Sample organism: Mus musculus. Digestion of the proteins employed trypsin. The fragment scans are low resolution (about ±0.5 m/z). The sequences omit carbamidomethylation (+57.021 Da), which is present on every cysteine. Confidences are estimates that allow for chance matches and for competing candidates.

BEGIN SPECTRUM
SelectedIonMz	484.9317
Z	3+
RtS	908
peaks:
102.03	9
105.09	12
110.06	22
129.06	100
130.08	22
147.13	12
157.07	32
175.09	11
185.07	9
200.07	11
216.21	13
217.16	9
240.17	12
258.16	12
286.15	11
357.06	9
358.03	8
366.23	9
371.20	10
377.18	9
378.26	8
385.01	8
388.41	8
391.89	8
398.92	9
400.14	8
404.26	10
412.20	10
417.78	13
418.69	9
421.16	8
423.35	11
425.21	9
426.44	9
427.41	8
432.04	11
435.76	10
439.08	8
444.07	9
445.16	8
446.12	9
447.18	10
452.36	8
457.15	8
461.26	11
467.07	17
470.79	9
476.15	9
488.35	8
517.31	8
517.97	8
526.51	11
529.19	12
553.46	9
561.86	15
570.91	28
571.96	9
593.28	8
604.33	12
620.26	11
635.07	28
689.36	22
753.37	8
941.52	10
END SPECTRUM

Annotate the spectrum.
imm H = 110.06, y1-H2O = 129.06, y1 = 147.13, a2 or b3 2+ = 157.07, b2 = 185.07, b4-H2O = 366.23, y6 2+ = 371.20, y3 = 404.26, b8 2+ = 425.21, y7 2+ = 435.76, y10 2+ = 570.91, y5 = 604.33, y11 2+ = 635.07, y8 = 941.52

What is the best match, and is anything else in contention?
ALKAQAEHAEKEK
Reliability: almost certain, 99%

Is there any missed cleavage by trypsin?
Missed after K3 and K11; count 2.

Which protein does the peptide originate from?
Bromodomain-containing protein 4 (Brd4, Q9ESU6), residues 1276 to 1288.

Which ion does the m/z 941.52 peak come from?
m/z 941.52 corresponds to y8, i.e. the last 8 residues (AEHAEKEK), charge 1+.